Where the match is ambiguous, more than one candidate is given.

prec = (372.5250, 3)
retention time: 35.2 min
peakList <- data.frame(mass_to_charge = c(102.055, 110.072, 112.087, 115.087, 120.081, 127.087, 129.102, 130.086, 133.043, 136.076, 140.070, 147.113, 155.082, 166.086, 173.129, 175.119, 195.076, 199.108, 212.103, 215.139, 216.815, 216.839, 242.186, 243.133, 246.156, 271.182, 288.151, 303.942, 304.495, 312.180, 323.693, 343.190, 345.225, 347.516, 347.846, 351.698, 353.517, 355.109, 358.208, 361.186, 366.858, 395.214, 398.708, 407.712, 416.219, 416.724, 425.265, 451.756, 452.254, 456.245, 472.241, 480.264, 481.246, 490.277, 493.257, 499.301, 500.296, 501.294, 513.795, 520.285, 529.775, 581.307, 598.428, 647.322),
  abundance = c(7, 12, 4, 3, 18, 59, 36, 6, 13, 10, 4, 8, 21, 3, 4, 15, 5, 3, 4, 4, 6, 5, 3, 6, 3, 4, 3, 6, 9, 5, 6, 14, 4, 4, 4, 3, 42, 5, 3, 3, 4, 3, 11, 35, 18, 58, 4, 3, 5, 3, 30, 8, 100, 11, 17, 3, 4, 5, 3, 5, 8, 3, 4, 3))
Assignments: 166.086 y1; 490.277 y4; 323.693 y5^2; 416.724 y7^2; 481.246 y8^2; 529.775 y9^2; 353.517 y9^3; 155.082 b2; 472.241 y8-H2O^2; 127.087 a2; 102.055 imm E; 112.087 imm R-NH3; 120.081 imm F
Matches: {"GPEGERPARF": "high"}
PTMs: none
Molecular formula: C48H74N16O15
Monoisotopic mass: 1114.5520 Da
Intensity explained: 51%
Bond coverage: 6 of 9
Cleavage: one end was not made by the enzyme
Order taken from the database: G4-E5, P7-R9

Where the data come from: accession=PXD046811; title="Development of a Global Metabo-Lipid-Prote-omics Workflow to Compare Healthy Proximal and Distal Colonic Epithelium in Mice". This sample is of Mus musculus origin. Recorded for this sample: genotype: wild type; health: healthy. For digestion, trypsin was used. Fragmentation: HCD; instrument: Q Exactive HF-X.